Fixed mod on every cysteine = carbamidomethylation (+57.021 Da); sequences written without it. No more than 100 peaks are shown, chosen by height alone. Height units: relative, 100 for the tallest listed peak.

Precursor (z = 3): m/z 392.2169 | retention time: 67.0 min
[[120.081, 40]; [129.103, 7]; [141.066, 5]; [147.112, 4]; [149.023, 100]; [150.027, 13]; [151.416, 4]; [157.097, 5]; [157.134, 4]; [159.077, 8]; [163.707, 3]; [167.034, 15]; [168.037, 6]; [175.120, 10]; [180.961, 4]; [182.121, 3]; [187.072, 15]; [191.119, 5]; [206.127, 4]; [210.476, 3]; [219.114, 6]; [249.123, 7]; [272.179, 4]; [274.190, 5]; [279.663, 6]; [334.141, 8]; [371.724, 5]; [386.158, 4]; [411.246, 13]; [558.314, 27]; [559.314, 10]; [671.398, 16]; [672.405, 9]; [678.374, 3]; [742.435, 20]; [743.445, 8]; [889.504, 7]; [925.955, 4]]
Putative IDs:
1. VGEFAIFHVR, 99%
Modified residues: none
Elemental formula: C56H83N15O13
Calculated mass: 1173.6295 Da
Mass error: -0.5 ppm
Intensity explained: 56%
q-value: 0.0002
Measured neutral mass: 1173.629 Da
Identified fragments:
120.081	imm(F)
129.103	a2
157.097	b2
159.077	int(GE-CO)
175.120	y1
187.072	int(GE)
191.119	int(FA-CO)
206.127	y3++
219.114	int(FA)
274.190	y2
279.663	y4++
334.141	int(GEF)
371.724	y6++
411.246	y3
558.314	y4
559.314	y4 M+1
671.398	y5
672.405	y5 M+1
742.435	y6
743.445	y6 M+1
889.504	y7

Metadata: Digestion protease: trypsin. The measurements were made on Q Exactive HF.